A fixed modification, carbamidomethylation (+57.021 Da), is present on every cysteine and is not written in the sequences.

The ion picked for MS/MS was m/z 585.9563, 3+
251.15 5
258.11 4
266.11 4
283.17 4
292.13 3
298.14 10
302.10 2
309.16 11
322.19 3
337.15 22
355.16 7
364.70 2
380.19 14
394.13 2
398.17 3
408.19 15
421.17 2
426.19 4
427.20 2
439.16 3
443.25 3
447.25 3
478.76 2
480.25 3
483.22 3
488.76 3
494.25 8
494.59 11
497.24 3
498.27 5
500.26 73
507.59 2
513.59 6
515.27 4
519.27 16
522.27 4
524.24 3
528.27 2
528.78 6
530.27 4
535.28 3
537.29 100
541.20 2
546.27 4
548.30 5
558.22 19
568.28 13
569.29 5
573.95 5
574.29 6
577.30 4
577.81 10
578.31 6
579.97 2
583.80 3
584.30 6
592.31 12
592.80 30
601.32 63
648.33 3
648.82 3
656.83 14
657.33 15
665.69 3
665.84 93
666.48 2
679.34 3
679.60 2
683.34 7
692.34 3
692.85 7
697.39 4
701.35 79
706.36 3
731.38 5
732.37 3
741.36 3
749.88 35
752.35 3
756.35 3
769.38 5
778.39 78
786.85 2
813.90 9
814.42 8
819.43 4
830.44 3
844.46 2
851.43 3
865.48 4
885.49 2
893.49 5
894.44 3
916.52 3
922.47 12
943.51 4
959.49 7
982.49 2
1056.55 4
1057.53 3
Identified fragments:
  258.11 b3
  283.17 y4++
  298.14 internal PAE
  337.15 b4-H2O
  355.16 b4
  364.70 y5++
  408.19 b5-H2O
  426.19 b5
  480.25 y7-NH3++
  488.76 y7++
  500.26 y12+++
  519.27 y13+++
  528.27 y8-H2O++
  528.78 y8-NH3++
  537.29 y8++
  548.30 y4-NH3
  592.31 y9-H2O++
  592.80 y9-NH3++
  601.32 y9++
  656.83 y10-H2O++
  657.33 y10-NH3++
  665.84 y10++
  701.35 y11++
  749.88 y12++
  769.38 y13-H2O++
  778.39 y13++
  959.49 y7-NH3
  1056.55 y8-NH3
Plausible peptides: {"EAGPAEQPFTYPHRR": "99%"}
Modifications: none; Calculated mass: 1754.8489 Da; Precursor error: -1.0 ppm; Intensity explained: 68%; Protein match: L-lysine 2,3-aminomutase (MXAN_4699, Q1D3A8); Organism: Myxococcus xanthus; Peptide ends: one end was not made by the enzyme

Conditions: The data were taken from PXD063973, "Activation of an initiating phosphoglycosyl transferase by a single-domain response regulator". Material from Myxococcus xanthus DK 1622 was analysed. Recorded for this sample: strain: DK1622 background; material: cells. The proteins had been digested by trypsin. MS/MS on Orbitrap Exploris 480, fragmentation by HCD.